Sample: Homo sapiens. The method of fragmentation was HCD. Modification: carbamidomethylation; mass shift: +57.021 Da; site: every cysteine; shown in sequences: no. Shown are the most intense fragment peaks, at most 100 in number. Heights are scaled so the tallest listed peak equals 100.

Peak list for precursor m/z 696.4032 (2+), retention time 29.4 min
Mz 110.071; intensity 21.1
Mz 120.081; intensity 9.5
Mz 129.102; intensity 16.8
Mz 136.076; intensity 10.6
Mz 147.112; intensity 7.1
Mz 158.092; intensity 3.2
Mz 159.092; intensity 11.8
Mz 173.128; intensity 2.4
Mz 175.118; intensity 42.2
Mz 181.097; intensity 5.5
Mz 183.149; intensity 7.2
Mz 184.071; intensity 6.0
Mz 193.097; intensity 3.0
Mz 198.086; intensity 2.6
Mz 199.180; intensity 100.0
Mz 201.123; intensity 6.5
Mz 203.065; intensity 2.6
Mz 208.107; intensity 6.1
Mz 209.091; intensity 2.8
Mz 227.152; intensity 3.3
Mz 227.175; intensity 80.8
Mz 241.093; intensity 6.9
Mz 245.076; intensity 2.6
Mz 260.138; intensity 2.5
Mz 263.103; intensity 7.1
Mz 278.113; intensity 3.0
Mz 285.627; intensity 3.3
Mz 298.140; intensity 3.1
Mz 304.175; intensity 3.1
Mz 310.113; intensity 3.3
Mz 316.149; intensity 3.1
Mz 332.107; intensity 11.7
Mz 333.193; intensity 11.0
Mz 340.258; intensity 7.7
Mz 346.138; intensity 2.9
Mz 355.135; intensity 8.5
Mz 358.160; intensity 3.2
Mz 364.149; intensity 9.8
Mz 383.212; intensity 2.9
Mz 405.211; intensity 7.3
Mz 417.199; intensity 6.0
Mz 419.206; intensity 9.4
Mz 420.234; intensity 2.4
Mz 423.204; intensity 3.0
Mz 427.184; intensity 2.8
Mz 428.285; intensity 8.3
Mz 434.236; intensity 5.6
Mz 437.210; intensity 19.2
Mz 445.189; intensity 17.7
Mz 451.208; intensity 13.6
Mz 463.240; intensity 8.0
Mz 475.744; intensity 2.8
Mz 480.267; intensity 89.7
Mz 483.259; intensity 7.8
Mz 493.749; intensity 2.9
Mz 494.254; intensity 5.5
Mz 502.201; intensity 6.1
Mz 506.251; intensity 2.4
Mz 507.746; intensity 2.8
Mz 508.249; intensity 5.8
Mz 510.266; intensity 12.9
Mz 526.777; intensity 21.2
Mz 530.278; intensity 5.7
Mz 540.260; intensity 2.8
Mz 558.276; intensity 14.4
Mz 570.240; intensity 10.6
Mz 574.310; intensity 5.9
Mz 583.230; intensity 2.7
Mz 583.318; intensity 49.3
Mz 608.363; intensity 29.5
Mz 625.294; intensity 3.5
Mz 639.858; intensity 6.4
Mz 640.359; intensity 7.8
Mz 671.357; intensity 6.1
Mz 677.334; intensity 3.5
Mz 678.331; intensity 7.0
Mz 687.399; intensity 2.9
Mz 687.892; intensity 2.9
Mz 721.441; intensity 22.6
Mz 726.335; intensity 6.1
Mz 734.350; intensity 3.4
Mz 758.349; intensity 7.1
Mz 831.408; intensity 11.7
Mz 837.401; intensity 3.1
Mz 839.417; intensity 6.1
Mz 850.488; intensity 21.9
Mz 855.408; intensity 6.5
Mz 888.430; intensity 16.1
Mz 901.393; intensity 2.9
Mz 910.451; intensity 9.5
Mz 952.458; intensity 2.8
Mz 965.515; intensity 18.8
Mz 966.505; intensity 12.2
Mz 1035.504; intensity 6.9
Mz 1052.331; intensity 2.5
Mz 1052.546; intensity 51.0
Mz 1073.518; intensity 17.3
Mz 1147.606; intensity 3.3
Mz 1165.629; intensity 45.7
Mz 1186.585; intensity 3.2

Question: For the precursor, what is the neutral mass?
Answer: Neutral mass = 2 × (m/z − 1.00728) = 1390.792 Da.

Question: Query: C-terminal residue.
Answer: R = arginine.

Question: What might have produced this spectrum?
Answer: LILSDELKPAHR (confident, 99%)

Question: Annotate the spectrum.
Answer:
m/z 110.071: H immonium
m/z 158.092: y1-NH3
m/z 173.128: int LS-CO
m/z 175.118: y1
m/z 199.180: a2
m/z 201.123: int LS
m/z 203.065: int SD
m/z 227.175: b2
m/z 245.076: int DE
m/z 298.140: int LSD-H2O
m/z 316.149: int LSD
m/z 332.107: int SDE
m/z 340.258: b3
m/z 358.160: int DEL
m/z 383.212: y3
m/z 445.189: int LSDE
m/z 463.240: y4-NH3
m/z 480.267: y4
m/z 483.259: y8++
m/z 526.777: y9++
m/z 574.310: y10-H2O++
m/z 583.318: y10++
m/z 608.363: y5
m/z 639.858: y11++
m/z 640.359: y11++ 13C
m/z 671.357: b6
m/z 687.399: parent-H2O++
m/z 687.892: parent-NH3++
m/z 721.441: y6
m/z 850.488: y7
m/z 965.515: y8
m/z 1052.546: y9
m/z 1165.629: y10

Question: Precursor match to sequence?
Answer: We calculate m/z 696.4039, so the error is -1.0 ppm.